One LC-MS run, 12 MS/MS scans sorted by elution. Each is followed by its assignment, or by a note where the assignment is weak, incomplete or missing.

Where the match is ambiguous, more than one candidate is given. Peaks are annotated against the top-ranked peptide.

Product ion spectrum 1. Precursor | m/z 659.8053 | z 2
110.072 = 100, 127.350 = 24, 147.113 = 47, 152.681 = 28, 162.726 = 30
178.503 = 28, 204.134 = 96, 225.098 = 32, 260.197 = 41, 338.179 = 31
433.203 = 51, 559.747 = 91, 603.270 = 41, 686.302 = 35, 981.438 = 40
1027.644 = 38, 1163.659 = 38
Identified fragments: imm. H (110.072), y(1) (147.113), y(2) (204.134), internal SH (225.098), b(3) (338.179), y(4) (433.203), y(10)++ (559.747), y(11)++ (603.270), y(9) (981.438)
Candidates, best first:
1. ISHGQYAENN[Deamidated]GK, confident
Modifications: deamidation on N10 | Residues the ladder does not order: G4-E8, N9-N10

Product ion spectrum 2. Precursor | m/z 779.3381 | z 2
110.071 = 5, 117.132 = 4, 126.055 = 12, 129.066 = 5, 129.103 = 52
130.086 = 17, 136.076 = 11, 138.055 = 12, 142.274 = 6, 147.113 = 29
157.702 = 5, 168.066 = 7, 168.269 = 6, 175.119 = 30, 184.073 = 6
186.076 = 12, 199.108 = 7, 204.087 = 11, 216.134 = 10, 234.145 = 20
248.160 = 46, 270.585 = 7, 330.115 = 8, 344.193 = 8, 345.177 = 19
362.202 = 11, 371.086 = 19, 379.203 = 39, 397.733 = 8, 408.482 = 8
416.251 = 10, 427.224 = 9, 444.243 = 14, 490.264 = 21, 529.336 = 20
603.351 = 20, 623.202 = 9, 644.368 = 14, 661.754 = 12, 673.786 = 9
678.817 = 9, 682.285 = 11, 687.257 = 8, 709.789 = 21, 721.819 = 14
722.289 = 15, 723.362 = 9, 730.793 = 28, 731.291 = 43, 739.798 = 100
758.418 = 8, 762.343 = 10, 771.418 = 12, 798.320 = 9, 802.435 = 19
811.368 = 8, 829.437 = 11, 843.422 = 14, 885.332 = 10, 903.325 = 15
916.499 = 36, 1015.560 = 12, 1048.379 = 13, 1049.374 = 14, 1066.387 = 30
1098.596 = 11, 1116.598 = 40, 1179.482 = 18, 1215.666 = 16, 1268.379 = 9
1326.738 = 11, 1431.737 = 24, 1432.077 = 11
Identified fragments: imm. H (110.071), y(1)-H2O (129.103), y(1)-NH3 (130.086), imm. Y (136.076), y(1) (147.113), y(2) (248.160), y(3) (379.203), y(12)++ (721.819), y(7) (843.422), b(8)-H2O (885.332), b(8) (903.325), b(9)-H2O (1048.379), b(9)-NH3 (1049.374), b(9) (1066.387), b(10) (1179.482)
Candidates, best first:
1. DSTC[Carbamidomethyl]NHSTYIMTK, confident
Modifications: carbamidomethylation on C4 | Specificity: one end was not made by the enzyme | Residues the ladder does not order: S2-H6, S7-T8

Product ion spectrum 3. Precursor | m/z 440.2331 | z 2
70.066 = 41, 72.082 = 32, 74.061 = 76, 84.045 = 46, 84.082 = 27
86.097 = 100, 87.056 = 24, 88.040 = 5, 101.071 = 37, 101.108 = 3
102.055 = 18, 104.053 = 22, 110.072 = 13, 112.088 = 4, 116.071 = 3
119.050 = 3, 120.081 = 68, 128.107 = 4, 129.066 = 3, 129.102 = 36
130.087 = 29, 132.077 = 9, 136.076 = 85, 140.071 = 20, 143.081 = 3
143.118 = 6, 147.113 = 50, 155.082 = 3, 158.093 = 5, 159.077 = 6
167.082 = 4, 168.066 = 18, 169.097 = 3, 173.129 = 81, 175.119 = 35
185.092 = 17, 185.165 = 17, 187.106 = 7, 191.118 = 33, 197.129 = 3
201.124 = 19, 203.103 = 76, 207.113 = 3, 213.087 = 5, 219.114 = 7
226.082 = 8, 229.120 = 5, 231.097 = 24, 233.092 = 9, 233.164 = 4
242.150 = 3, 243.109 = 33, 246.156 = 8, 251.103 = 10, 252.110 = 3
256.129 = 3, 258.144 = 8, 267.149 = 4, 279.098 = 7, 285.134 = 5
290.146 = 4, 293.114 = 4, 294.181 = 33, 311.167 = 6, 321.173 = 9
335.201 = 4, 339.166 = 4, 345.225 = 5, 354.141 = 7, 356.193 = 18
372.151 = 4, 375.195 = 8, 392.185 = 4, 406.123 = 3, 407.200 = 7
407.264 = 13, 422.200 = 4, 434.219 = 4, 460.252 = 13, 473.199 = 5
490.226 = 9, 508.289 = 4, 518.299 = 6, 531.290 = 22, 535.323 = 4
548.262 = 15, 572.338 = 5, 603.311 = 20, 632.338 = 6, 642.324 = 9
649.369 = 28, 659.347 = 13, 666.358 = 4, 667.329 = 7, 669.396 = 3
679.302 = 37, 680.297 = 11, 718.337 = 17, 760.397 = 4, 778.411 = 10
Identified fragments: a(1) (74.061), imm. E-H2O (84.045), imm. K-NH3 (84.082), imm. L/I (86.097), imm. N (87.056), imm. Q (101.071), imm. K (101.108), imm. E (102.055), imm. F (120.081), y(1)-H2O (129.102), y(1)-NH3 (130.087), y(1) (147.113), a(2) (203.103), b(2)-H2O (213.087), b(2) (231.097), y(2) (294.181), internal ENQ-H2O (354.141), internal NQL (356.193), internal ENQ (372.151), y(3) (407.264), b(4) (473.199), y(4)-NH3 (518.299), y(4) (535.323), y(5)-NH3 (632.338), y(5) (649.369), y(6)-H2O (760.397), y(6) (778.411)
Candidates, best first:
1. TENQLFK, confident
Modifications: none | Specificity: one end was not made by the enzyme | Residues the ladder does not order: none

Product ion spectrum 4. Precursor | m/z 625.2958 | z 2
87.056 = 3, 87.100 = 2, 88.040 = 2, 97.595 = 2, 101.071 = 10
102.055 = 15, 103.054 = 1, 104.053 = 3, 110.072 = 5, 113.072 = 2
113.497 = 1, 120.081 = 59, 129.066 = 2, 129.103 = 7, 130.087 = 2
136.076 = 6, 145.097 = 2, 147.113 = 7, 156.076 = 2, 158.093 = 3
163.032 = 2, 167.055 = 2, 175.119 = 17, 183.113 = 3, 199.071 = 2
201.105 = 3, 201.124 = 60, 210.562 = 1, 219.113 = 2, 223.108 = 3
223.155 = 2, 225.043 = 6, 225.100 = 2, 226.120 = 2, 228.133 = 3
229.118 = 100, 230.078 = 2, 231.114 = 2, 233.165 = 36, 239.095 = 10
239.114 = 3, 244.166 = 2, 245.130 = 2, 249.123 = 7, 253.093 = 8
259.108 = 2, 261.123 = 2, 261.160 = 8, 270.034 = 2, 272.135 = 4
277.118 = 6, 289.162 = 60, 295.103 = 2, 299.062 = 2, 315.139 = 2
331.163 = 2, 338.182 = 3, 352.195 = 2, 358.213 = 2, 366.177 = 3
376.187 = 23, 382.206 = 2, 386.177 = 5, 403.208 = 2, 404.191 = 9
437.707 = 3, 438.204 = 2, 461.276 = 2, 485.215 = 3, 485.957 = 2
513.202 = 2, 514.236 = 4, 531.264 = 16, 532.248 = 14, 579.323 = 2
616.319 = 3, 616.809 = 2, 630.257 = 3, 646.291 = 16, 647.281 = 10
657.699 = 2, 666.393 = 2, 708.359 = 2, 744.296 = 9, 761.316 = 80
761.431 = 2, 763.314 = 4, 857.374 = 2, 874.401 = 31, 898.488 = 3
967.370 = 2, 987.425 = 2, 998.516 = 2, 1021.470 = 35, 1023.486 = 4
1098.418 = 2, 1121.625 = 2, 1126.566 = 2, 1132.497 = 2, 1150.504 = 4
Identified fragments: imm. N (87.056), imm. D (88.040), imm. Q (101.071), imm. E (102.055), imm. F (120.081), y(1)-NH3 (158.093), y(1) (175.119), a(2) (201.124), internal IN (228.133), b(2) (229.118), internal ND (230.078), internal FI-CO (233.165), internal EF-CO (249.123), internal EF-H2O (259.108), internal FI (261.160), y(2)-NH3 (272.135), internal EF (277.118), y(2) (289.162), y(5)-H2O++ (315.139), b(3) (376.187), y(3)-H2O (386.177), y(3) (404.191), y(7)++ (437.707), y(4)-H2O (514.236), y(4) (532.248), y(5) (647.281), y(6)-NH3 (744.296), y(6) (761.316), y(7)-NH3 (857.374), y(7) (874.401), y(8) (1021.470), y(9)-H2O (1132.497), y(9) (1150.504)
Candidates, best first:
1. VEFINDQN[Deamidated]NR, likely
2. VEFIN[Deamidated]DQNNR, unlikely
The doubt is over which residue is modified.

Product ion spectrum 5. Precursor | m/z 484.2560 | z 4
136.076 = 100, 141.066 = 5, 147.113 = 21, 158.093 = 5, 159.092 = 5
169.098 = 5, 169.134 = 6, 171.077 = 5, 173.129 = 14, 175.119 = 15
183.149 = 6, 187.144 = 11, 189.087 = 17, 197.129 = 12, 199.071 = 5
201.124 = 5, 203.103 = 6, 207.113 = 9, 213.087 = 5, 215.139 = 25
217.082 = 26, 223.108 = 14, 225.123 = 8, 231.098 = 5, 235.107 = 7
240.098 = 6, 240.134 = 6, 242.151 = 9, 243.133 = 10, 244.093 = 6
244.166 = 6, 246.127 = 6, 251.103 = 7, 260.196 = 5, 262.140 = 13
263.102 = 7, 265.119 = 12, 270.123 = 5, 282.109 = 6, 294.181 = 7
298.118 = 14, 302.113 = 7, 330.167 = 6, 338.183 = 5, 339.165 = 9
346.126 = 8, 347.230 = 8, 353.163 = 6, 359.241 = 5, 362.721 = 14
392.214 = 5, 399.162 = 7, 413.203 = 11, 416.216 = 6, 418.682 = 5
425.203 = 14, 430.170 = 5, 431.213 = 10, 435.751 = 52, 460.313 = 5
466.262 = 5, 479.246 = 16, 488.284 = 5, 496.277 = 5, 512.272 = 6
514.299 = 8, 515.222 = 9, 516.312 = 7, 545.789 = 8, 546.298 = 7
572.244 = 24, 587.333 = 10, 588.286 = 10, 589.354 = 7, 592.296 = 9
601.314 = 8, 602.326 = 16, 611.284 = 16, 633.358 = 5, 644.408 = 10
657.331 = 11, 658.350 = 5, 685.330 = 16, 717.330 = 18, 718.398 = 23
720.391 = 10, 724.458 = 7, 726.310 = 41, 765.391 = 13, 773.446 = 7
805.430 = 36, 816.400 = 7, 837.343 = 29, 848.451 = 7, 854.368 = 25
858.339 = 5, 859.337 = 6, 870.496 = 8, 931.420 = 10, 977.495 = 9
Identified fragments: y(1) (147.113), a(2) (189.087), b(2)-H2O (199.071), b(2) (217.082), b(3) (330.167), b(4)-H2O (413.203), y(7)-NH3++ (416.216), b(4) (431.213), b(5)-H2O (512.272), y(4)-H2O (514.299), y(9)++ (545.789), y(10)-NH3++ (601.314), y(5) (633.358), y(6) (720.391), y(7) (848.451), y(8) (977.495)
Candidates, best first:
1. SEITVNAQLEQSTEQKK as its M+1 isotope, probable
Modifications: none | Residues the ladder does not order: S1-E2, V5-Q8, T13-K16

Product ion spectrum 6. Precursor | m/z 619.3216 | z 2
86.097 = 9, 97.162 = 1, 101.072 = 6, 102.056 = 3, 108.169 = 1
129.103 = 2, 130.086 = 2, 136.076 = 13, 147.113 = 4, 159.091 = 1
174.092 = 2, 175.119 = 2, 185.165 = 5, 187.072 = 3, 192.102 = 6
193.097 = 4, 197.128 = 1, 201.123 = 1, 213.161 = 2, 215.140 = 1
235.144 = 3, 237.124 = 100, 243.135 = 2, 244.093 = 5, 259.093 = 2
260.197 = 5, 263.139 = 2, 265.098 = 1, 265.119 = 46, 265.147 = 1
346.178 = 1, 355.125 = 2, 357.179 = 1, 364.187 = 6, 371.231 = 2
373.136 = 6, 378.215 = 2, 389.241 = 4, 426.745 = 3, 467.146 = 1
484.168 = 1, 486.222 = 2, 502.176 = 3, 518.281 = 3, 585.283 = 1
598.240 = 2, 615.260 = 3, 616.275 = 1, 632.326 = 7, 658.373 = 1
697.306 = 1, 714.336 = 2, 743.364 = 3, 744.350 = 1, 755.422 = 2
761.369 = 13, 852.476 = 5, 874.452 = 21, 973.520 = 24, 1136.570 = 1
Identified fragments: imm. L/I (86.097), imm. E (102.056), y(1)-H2O (129.103), y(1)-NH3 (130.086), imm. Y (136.076), y(1) (147.113), internal VL-CO (185.165), internal VL (213.161), internal LE-CO (215.140), internal YV-CO (235.144), a(2) (237.124), internal LE (243.135), internal EN (244.093), internal EE (259.093), y(2) (260.197), internal YV (263.139), b(2) (265.119), b(3)-H2O (346.178), internal ENE-H2O (355.125), internal LEN (357.179), b(3) (364.187), y(3)-H2O (371.231), internal ENE (373.136), y(3) (389.241), internal LENE (486.222), internal ENEE (502.176), y(4) (518.281), y(5) (632.326), y(6)-H2O (743.364), y(6) (761.369), y(7) (874.452), y(8) (973.520)
Candidates, best first:
1. TYVLENEELK, confident
Modifications: none | Specificity: one end was not made by the enzyme | Residues the ladder does not order: T1-Y2

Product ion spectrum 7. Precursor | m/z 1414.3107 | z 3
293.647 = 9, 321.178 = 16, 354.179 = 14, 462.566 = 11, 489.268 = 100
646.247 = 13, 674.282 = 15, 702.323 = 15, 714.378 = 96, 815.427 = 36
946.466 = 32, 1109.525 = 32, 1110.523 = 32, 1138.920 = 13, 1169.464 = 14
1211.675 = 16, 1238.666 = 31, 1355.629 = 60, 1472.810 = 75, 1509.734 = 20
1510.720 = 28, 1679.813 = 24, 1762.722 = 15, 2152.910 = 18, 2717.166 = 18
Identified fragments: y(3) (321.178), internal PAGQ (354.179), y(5) (489.268), b(7) (702.323), y(7) (714.378), y(8) (815.427), y(9) (946.466), y(10) (1109.525), y(10) isotope (1110.523), y(14) (1509.734)
Candidates, best first:
1. AYNPAGQGSFDTNSC[Carbamidomethyl]NTIQNAYNAGLGTEIYMTPQPASSK as its M+2 isotope, possible

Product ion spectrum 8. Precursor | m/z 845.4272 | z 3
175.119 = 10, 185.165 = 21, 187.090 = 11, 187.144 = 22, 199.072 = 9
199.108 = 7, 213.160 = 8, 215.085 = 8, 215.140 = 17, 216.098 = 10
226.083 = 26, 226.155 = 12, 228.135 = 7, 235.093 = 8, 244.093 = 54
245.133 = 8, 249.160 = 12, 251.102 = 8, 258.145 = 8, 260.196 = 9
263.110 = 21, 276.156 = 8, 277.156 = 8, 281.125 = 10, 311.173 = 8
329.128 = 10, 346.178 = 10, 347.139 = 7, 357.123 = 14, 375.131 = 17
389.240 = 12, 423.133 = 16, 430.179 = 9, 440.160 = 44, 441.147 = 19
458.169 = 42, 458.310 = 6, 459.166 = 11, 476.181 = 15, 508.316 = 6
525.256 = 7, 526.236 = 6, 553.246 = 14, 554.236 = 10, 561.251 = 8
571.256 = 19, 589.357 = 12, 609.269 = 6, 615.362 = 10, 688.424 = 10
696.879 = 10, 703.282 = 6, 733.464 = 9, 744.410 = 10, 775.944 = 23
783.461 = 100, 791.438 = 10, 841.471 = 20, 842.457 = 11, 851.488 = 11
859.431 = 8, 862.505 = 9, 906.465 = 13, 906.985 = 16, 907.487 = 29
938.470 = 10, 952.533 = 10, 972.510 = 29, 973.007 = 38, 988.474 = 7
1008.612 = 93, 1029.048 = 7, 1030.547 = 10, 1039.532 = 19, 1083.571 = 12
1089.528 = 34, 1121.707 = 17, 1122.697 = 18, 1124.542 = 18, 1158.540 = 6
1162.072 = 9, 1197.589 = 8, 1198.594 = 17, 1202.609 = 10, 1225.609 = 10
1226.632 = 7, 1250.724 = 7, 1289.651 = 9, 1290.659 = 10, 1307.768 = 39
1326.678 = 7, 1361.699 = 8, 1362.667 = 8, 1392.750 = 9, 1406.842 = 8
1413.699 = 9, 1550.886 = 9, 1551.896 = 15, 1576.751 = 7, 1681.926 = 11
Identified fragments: internal VL-CO (185.165), internal TI-CO (187.144), internal PT (199.108), internal VL (213.160), internal TI (215.140), a(2) (216.098), b(2)-H2O (226.083), internal PK (226.155), b(2) (244.093), internal IM (245.133), y(2)-H2O (258.145), y(2) (276.156), internal MTI (346.178), a(3) (347.139), b(3)-H2O (357.123), b(3) (375.131), y(3) (389.240), b(4)-H2O (458.169), b(4) (476.181), internal PPTVL (508.316), b(5)-H2O (571.256), y(5) (589.357), b(6)-NH3 (703.282), y(15)++ (775.944), y(7) (783.461), y(16)++ (841.471), y(17)++ (906.985), y(17)++ isotope (907.487), y(18)++ (972.510), y(18)++ isotope (973.007), y(9) (1008.612), y(19)++ (1029.048), y(10) (1121.707), y(11) (1250.724), y(12) (1307.768), y(13) (1406.842), y(15) (1550.886), y(15) isotope (1551.896), y(16) (1681.926)
Candidates, best first:
1. ENMTIMMMGSVGEIPKPPTVLEK as its M+2 isotope, confident
Modifications: none | Residues the ladder does not order: E1-N2, G9-S10, P15-K16, T19-V20, E22-K23

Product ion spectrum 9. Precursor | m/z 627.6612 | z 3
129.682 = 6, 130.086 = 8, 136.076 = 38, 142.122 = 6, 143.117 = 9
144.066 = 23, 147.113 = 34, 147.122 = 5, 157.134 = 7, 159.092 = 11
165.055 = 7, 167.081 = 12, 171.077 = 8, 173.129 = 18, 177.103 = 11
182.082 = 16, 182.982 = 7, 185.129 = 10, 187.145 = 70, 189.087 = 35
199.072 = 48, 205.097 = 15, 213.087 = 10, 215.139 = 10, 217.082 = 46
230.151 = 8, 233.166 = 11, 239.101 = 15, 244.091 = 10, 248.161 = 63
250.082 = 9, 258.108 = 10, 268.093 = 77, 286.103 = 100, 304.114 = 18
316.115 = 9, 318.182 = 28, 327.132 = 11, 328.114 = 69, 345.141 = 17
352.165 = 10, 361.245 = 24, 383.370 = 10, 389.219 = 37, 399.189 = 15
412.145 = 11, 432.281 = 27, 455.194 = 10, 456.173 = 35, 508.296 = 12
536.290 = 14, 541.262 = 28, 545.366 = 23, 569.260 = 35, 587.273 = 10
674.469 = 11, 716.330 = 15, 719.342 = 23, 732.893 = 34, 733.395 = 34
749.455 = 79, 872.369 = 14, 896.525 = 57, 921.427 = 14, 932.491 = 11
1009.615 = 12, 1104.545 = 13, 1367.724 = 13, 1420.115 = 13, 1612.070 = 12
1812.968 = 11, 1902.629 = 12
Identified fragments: y(1)-NH3 (130.086), y(1) (147.113), internal LA-CO (157.134), internal FG-CO (177.103), internal LA (185.129), internal IT-CO (187.145), a(2) (189.087), b(2)-H2O (199.072), internal FG (205.097), internal PN[Deamidated] (213.087), internal IT (215.139), b(2) (217.082), y(2)-H2O (230.151), internal DQ (244.091), y(2) (248.161), b(3)-H2O (286.103), b(3) (304.114), internal LFG (318.182), internal PN[Deamidated]D (328.114), internal FGF (352.165), y(3) (361.245), internal QLF (389.219), b(4)-H2O (399.189), y(4) (432.281), internal PN[Deamidated]DQ (456.173), y(5) (545.366), internal PN[Deamidated]DQL (569.260), internal PN[Deamidated]DQLF (716.330), y(13)++ (732.893), y(13)++ isotope (733.395), y(7) (749.455), b(8) (872.369), y(8) (896.525), y(9) (1009.615), y(12) (1367.724)
Candidates, best first:
1. DTSLPN[Deamidated]DQLFGFLAITK, probable
2. DTSLPNDQ[Deamidated]LFGFLAITK, unlikely
The doubt is over which residue is modified.
Modifications: deamidation on N6 | Residues the ladder does not order: D1-T2, N6-Q8, G11-F12

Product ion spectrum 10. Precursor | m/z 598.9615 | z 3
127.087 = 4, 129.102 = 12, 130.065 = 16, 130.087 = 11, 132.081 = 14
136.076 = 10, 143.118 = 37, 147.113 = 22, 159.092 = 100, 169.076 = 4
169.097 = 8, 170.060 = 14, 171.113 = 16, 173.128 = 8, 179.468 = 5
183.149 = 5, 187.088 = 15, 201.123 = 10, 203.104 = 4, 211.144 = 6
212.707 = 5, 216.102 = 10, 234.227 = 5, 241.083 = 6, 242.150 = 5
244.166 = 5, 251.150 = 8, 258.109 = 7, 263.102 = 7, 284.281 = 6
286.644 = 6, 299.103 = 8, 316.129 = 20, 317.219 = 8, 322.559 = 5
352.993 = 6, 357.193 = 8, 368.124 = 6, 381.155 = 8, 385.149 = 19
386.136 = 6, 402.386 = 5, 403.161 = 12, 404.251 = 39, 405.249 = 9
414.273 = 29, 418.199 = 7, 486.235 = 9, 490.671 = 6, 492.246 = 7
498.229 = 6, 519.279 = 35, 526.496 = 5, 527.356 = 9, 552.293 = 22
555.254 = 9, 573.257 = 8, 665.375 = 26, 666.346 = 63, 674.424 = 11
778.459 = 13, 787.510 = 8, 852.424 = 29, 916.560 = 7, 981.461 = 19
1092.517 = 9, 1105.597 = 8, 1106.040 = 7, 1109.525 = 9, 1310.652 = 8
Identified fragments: y(1)-H2O (129.102), y(1)-NH3 (130.087), a(2) (143.118), y(1) (147.113), imm. W (159.092), b(2) (171.113), internal SI-CO (173.128), internal SI (201.123), internal IQ (242.150), internal QE (258.109), internal FD (263.102), internal WE (316.129), y(3) (317.219), b(3) (357.193), internal WES-H2O (385.149), internal WES (403.161), y(4) (404.251), y(7)-NH3++ (418.199), b(4) (486.235), y(5) (519.279), b(5)-H2O (555.254), y(6) (666.346), y(7) (852.424), y(8) (981.461), y(9) (1109.525)
Candidates, best first:
1. AVWESIQEWFDSGIK, confident
Modifications: none | Specificity: one end was not made by the enzyme | Residues the ladder does not order: A1-V2, S5-I6, G13-I14

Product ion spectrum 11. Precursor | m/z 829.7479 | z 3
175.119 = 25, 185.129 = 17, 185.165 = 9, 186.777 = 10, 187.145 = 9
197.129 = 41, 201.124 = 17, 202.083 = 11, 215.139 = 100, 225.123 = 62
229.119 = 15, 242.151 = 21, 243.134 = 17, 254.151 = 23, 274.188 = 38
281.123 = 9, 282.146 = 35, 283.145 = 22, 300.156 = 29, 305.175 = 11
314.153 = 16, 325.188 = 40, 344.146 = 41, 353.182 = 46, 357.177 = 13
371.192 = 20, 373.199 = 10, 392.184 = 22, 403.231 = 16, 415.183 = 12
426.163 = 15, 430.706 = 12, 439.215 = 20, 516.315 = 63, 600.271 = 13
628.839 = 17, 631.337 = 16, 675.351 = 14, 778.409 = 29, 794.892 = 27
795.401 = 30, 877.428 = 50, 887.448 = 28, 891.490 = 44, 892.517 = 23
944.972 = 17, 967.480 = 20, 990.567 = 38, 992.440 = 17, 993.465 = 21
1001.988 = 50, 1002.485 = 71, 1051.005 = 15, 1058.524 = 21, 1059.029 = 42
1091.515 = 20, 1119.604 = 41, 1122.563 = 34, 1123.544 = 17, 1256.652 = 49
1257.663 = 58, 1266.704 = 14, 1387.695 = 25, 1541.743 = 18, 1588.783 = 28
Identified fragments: y(1) (175.119), internal AI (185.129), internal ID-CO (201.124), internal SN (202.083), a(2) (215.139), b(2)-H2O (225.123), internal ID (229.119), internal LGA (242.151), b(2) (243.134), y(2) (274.188), b(3)-H2O (282.146), b(3) (300.156), internal IDD (344.146), b(4)-H2O (353.182), internal GAID (357.177), b(4) (371.192), y(3) (403.231), internal AIDD (415.183), y(4) (516.315), y(10)++ (628.839), y(5) (631.337), y(6) (778.409), y(13)++ (794.892), y(7) (891.490), b(10)-H2O (967.480), y(8) (990.567), y(17)-NH3++ (993.465), y(17)++ (1001.988), y(17)++ isotope (1002.485), y(18)++ (1058.524), y(18)++ isotope (1059.029), y(9) (1119.604), y(20)++ (1122.563), y(10) (1256.652), y(10) isotope (1257.663), y(11) (1387.695), y(13) (1588.783)
Candidates, best first:
1. ELGAIDDIASNMHEVLFDIEVR as its M+1 isotope, confident
Modifications: none | Residues the ladder does not order: E1-L2, D6-A9, S10-N11

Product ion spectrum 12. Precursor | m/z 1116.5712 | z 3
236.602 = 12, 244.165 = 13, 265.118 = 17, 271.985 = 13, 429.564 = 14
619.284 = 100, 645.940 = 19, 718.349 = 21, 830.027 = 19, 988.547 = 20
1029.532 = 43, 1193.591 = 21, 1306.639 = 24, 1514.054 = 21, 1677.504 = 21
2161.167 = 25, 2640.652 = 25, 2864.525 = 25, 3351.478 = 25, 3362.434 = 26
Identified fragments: b(2) (265.118), y(5) (619.284), y(6) (718.349), y(9) (1029.532), b(11)-H2O (1193.591)
Candidates, best first:
1. TYISQVFDSLGISTNVMNAIYPTIVPC[Carbamidomethyl]NTK as its M+1 isotope, possible

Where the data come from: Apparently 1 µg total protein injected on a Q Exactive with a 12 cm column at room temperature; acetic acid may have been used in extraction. enzyme=trypsin. Ion dissociation was performed by HCD.